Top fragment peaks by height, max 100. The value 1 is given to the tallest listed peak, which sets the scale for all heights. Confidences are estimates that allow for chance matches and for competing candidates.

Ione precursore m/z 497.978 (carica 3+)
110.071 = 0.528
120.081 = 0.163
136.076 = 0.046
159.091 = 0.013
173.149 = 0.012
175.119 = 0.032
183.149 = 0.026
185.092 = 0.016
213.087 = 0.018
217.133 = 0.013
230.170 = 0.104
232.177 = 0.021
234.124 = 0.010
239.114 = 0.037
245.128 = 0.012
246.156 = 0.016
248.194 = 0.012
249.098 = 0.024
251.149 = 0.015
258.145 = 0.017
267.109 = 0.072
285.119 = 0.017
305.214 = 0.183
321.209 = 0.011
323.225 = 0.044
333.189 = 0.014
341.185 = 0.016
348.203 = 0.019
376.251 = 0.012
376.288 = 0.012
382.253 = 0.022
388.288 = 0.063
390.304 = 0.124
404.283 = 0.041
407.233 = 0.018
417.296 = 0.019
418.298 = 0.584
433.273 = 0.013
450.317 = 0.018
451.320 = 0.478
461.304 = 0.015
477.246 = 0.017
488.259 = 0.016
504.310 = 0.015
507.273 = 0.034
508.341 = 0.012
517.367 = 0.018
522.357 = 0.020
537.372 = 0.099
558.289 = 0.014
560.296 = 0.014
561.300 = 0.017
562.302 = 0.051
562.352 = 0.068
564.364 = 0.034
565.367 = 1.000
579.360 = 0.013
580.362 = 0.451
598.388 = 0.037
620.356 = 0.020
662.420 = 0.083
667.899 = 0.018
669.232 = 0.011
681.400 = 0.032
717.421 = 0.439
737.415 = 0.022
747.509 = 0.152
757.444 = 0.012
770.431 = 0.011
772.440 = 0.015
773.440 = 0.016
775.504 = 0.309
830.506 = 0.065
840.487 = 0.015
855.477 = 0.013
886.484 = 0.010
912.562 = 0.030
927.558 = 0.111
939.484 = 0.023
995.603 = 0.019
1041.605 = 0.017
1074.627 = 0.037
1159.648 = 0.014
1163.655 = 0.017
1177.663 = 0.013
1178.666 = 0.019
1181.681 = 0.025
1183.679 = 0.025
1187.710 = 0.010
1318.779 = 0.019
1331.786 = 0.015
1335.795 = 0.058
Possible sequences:
1. (+304.21)-LFPLHEK(+304.21), 0.99
Mods: a TMTpro tag on the N-terminus and a TMTpro tag on K7; Elemental formula: C59[13C]14H116N12[15N]4O16; Calculated mass: 1490.9106 Da; Share of listed intensity explained: 78%
Peak annotations:
mz,ion
110.071,immonium H
120.081,immonium F
217.133,FP-CO internal
239.114,HE-CO internal
245.128,FP internal
249.098,HE-H2O internal
251.149,LH internal
267.109,HE internal
305.214,cleaved tag
348.203,PLH internal
390.304,a1
418.298,b1
451.320,y1
477.246,PLHE internal
537.372,a2
562.352,y2-H2O
565.367,b2
580.362,y2
662.420,b3
717.421,y3
747.509,a4
775.504,b4
830.506,y4
912.562,b5
927.558,y5
1041.605,b6
1074.627,y6

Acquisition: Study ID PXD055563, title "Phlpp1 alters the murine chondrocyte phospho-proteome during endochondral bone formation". Source species: Mus musculus. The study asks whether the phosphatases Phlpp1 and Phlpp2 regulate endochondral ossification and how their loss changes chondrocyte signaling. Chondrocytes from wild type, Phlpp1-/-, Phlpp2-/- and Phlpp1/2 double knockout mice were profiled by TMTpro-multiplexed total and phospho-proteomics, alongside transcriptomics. Experimental condition: material: chondrocytes; extract: total protein (unenriched); fraction: 08. The digesting enzyme was trypsin. Instrument of acquisition: Orbitrap Fusion Lumos.